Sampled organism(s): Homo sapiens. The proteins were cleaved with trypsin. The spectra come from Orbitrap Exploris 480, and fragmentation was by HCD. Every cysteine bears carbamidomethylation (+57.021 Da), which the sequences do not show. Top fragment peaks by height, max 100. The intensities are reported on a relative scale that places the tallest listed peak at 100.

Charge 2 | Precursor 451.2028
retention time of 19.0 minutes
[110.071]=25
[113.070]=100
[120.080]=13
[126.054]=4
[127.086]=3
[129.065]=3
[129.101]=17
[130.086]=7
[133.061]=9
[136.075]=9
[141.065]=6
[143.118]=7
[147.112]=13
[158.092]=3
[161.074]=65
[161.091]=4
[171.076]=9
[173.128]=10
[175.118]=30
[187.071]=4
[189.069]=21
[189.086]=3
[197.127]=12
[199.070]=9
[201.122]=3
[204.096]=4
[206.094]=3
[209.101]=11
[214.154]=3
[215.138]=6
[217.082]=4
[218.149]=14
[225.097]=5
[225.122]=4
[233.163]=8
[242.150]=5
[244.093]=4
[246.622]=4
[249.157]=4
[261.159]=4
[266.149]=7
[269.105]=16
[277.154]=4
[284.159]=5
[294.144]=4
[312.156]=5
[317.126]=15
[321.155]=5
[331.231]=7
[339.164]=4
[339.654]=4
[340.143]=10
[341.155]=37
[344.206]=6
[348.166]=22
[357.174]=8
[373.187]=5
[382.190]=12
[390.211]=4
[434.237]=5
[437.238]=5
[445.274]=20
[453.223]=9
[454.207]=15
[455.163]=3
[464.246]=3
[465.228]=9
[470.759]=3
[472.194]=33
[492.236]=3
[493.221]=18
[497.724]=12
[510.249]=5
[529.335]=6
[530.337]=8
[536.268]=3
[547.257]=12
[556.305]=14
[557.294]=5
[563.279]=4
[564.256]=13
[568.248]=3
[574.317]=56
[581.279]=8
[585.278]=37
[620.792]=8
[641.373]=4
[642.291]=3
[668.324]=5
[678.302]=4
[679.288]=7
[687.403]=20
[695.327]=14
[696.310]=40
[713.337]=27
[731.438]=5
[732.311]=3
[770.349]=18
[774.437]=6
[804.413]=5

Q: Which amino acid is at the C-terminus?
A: Asparagine, written N.

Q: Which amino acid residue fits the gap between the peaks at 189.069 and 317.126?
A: Gap 128.057: glutamine (Q), residue mass 128.059.

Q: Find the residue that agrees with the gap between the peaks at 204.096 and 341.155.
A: A residue mass of 137.059, that of histidine (H), matches the observed gap of 137.059.

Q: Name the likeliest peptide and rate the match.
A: GMQLMHAN [0.99]

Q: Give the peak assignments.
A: H immonium at 110.071, y1 at 133.061, a2 at 161.074, y2-NH3 at 187.071, b2 at 189.069, y2 at 204.096, b3 at 317.126, int. MHA at 340.143, y3 at 341.155, y6++ at 357.174, int. MQL at 373.187, int. LMH at 382.190, int. LMHA at 453.223, y4-NH3 at 455.163, y4 at 472.194, int. QLMH at 510.249, y5-NH3 at 568.248, y5 at 585.278, y6-NH3 at 696.310, y6 at 713.337

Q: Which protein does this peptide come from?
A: Gamma-interferon-inducible lysosomal thiol reductase (IFI30, P13284), residues 184 to 191.

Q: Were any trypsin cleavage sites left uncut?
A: Missed sites: 0.